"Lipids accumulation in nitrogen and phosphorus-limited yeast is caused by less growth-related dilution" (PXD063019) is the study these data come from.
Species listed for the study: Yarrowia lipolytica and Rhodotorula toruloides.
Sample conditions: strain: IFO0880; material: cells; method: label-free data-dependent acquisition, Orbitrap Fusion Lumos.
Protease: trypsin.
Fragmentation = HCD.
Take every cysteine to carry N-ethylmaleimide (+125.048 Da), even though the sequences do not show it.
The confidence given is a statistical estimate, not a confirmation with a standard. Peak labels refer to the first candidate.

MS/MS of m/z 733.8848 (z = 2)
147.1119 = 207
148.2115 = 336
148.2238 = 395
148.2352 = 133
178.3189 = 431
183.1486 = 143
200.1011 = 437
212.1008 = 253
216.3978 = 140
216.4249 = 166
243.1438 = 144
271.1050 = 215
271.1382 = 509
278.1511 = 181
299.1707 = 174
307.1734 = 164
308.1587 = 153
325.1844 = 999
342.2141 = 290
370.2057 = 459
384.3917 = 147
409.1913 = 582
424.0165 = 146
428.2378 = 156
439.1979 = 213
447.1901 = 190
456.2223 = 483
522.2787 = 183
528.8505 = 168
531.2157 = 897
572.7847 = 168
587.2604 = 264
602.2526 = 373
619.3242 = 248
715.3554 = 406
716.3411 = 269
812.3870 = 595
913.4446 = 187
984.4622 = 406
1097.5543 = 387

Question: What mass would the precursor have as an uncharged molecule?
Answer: The neutral mass is 1465.755 Da, from (m/z − 1.00728) × 2.

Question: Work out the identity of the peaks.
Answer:
| m/z | ion |
|---|---|
| 271.1050 | y2 +DH |
| 531.2157 | y4 +PY |
| 602.2526 | y5 +A |
| 812.3870 | y7 +PI |
| 984.4622 | y9 +AT |
| 1097.5543 | y10 +I |
| 200.1011 | b3 +AGA |
| 271.1382 | b4 +A |
| 370.2057 | b5 +V |
| 243.1438 | a4 |
| 299.1707 | int(GAAV) |

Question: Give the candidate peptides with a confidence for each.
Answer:
1. AGAAVIATPIAPYDH: near certain, 99%

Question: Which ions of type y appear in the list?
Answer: y2, y4, y5, y7, y9 and y10.

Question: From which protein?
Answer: Sulfate adenylyltransferase (MET3, A0A061AY81, Rhodotorula toruloides), residues 469 to 483; it is shared, with other genes numbering 1.